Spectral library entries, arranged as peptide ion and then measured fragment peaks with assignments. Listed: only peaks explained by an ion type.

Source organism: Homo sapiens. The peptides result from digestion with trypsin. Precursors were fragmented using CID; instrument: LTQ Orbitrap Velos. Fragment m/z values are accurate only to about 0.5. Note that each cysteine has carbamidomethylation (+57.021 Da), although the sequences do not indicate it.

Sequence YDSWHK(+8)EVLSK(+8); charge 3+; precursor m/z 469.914
'251.14' '72' a2
'279.08' '80' b2
'428.85' '182' y7^2+
'565.37' '1000' y9^2+
'583.42' '108' y5
'622.87' '834' y10^2+
'627.42' '94' b10^2+
Estimated probability: 0.99

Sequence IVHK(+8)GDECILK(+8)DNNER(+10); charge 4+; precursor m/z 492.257
'454.04' '91' y7^2+
'510.33' '50' y8^2+
'585.28' '1000' y14^3+
'590.22' '33' y9^2+
'657.27' '36' y5
'808.89' '84' y13^2+
Estimated probability: 0.99

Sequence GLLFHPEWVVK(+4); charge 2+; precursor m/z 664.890
'284.29' '69' b3
'449.96' '134' y7^2+
'523.34' '140' y8^2+
'535.29' '118' y4
'536.47' '49' y4 iso1
'540.30' '187' a5 or b9^2+
'568.31' '370' b5
'569.33' '94' b5 iso1
'580.33' '97' y9^2+
'761.45' '1000' y6
'762.47' '357' y6 iso1
'794.42' '58' b7
'880.49' '96' y7-18
'881.57' '57' y7-18 iso1
'898.47' '345' y7
'899.51' '152' y7 iso1
'980.46' '68' b8
'1045.52' '128' y8
'1046.55' '76' y8 iso1
'1079.46' '165' b9
'1080.58' '88' b9 iso1
'1178.60' '117' b10
'1179.63' '50' b10 iso1
Estimated probability: 0.99

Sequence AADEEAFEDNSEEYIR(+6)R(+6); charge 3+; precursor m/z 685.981
'654.93' '96' b12^2+
'661.88' '81' y10^2+
'735.44' '735' y11^2+
'771.00' '951' y12^2+
'835.45' '662' y13^2+
'900.28' '164' y14^2+
'957.54' '1000' y15^2+
Estimated probability: 0.99

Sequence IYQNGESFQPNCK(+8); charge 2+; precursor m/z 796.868
'412.17' '74' y3-17
'526.18' '1000' y4
'527.18' '203' y4 iso1
'636.25' '88' y5-18
'637.26' '193' y5-17
'649.87' '311' y11-18^2+
'654.27' '109' y5
'888.34' '381' y7
'889.30' '107' y7 iso1
'1017.32' '92' y8
'1050.29' '160' b9-17
'1051.35' '90' b9-17 iso1
'1067.35' '226' b9
'1068.37' '112' b9 iso1
'1074.28' '225' y9
'1075.39' '91' y9 iso1
'1188.41' '198' y10
'1189.42' '74' y10 iso1
Estimated probability: 0.99